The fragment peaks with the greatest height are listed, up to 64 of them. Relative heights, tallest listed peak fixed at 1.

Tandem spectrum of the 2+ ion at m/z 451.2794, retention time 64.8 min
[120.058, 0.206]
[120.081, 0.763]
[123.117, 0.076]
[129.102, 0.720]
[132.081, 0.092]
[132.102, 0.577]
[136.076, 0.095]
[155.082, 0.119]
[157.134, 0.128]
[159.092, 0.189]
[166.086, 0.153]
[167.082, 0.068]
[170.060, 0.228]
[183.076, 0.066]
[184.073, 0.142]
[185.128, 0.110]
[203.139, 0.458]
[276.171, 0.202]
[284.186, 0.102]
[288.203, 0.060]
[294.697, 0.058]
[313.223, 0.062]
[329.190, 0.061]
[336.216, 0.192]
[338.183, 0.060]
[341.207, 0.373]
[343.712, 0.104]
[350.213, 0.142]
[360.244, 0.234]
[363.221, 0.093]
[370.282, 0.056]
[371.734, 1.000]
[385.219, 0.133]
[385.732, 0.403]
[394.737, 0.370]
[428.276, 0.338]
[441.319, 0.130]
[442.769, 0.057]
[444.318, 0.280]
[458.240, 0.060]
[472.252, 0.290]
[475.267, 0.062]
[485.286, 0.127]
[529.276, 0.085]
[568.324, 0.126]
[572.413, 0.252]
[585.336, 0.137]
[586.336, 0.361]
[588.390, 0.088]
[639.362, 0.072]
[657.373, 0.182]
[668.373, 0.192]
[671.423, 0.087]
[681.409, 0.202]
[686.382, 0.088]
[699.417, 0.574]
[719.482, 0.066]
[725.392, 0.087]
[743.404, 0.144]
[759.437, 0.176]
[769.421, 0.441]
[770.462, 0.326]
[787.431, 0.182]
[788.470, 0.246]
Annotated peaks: y1 132.10, y2 203.14, y4 444.32, y5 572.41, y6 719.48, y6^2 360.24, b2 183.08, b4 458.24, b5 586.34, b6 699.42, b6^2 350.21, b7 770.46, b7^2 385.73, y2-18 185.13, b5-18 568.32, b6-18 681.41, b6-18^2 341.21, a2 155.08, a6 671.42, precursor-17^2 442.77, internal FK 276.17, internal KLA 313.22, internal KKL 370.28, internal KKLA 441.32, F immonium 120.08
Peptide call: (pyro)-QAFKKLAL
Match probability: 99%
Chemical formula: C44H72N10O10; Bond coverage: 6 of 7; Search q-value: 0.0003; Protein match: DnaJ homolog subfamily C member 10 (DNAJC10, Q8IXB1); Residues: 53-60; Measured neutral mass: 900.544 Da; Residues the ladder does not order: Q1-A2

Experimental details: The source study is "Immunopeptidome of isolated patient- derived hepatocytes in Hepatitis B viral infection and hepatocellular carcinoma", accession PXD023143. The sample was obtained from Homo sapiens. Experimental condition: extract: HLA-I bound peptides (immunoprecipitation). Measurement was carried out with no protease digestion. The instrument in this experiment was Orbitrap Fusion Lumos; ions were fragmented by HCD.